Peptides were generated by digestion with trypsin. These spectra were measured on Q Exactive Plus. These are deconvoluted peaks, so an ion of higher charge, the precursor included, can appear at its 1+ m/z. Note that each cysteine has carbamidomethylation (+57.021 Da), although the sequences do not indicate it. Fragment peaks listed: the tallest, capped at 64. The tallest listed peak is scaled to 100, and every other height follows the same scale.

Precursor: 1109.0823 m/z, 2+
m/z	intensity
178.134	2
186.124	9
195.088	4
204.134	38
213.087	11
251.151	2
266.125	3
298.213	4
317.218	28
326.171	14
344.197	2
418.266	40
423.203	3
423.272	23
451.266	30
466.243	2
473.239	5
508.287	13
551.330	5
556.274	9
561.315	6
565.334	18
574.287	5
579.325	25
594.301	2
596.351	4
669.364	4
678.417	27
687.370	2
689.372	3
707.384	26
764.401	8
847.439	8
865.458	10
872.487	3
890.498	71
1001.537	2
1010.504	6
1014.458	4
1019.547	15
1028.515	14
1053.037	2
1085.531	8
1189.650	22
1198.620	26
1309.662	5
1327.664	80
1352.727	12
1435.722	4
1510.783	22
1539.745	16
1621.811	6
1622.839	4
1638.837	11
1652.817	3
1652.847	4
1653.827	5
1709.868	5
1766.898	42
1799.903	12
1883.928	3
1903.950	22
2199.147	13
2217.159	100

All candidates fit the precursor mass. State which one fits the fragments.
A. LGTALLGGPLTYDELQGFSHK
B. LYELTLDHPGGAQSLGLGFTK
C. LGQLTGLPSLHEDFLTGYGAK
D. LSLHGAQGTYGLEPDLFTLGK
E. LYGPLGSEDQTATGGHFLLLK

Candidate D. Series b and y, matched ions: 0 for A, 2 for B, 0 for C, 26 for D and 0 for E.

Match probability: 99%
Fragment assignments: 186.124 -> y2-H2O; 195.088 -> int HG; 204.134 -> y2; 213.087 -> int PD; 251.151 -> int LH; 266.125 -> int HGA; 317.218 -> y3; 326.171 -> int PDL; 418.266 -> y4; 423.272 -> a4; 451.266 -> b4; 473.239 -> int PDLF; 508.287 -> b5; 551.330 -> a6; 561.315 -> b6-H2O; 565.334 -> y5; 574.287 -> int PDLFT; 579.325 -> b6; 678.417 -> y6; 687.370 -> int PDLFTL; 689.372 -> b7-H2O; 707.384 -> b7; 764.401 -> b8; 847.439 -> b9-H2O; 865.458 -> b9; 872.487 -> y8-H2O; 890.498 -> y8; 1001.537 -> y9-H2O; 1010.504 -> b10-H2O; 1019.547 -> y9; 1028.515 -> b10; 1085.531 -> b11; 1189.650 -> y11; 1198.620 -> b12; 1309.662 -> b13-H2O; 1327.664 -> b13; 1510.783 -> y14; 1539.745 -> b15; 1621.811 -> y15-NH3; 1638.837 -> y15; 1652.817 -> b16; 1653.827 -> b16 iso1; 1709.868 -> y16; 1766.898 -> y17; 1799.903 -> b17; 1883.928 -> b18-NH3; 1903.950 -> y18; 2217.159 -> p